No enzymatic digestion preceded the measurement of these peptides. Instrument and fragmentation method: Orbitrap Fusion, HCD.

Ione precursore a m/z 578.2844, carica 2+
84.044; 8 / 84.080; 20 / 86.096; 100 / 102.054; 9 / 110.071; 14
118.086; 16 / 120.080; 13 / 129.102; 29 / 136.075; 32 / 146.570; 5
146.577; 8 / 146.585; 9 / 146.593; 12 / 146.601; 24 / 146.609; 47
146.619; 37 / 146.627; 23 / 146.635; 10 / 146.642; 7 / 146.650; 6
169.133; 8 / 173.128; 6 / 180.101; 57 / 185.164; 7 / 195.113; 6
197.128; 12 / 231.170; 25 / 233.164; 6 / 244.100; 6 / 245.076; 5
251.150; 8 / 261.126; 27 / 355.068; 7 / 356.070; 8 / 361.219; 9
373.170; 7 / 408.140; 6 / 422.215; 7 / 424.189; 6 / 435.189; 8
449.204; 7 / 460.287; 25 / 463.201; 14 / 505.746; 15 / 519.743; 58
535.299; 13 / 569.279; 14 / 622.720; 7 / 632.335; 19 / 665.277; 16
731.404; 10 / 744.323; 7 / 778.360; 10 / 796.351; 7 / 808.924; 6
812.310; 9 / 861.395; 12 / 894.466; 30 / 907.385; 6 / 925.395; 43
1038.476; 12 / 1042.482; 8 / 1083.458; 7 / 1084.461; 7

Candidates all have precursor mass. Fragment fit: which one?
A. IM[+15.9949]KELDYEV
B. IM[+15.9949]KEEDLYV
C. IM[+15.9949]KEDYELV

Which one? C, IM[+15.9949]KEDYELV. Matched b and y fragment ions: 5 for A, 5 for B and 9 for C.

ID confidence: near certain, 99%
Labelled peaks: 84.044 imm. E-H2O; 84.080 imm. K-NH3; 86.096 imm. L/I; 102.054 imm. E; 118.086 y1; 136.075 imm. Y; 197.128 b2-CH4SO; 231.170 y2; 261.126 b2; 373.170 internal-KED; 408.140 internal-EDY; 463.201 b7^2+; 519.743 b8^2+; 569.279 parent-H2O^2+; 796.351 b6; 861.395 b7-CH4SO; 907.385 b7-H2O; 925.395 b7; 1038.476 b8; 1042.482 y8
Probably co-isolated: IM[+15.9949]YVGDVRSV (2+, m/z 577.80): 361.219 y3; 424.189 b3; 460.287 y4; 632.335 y6; 731.404 y7; 894.466 y8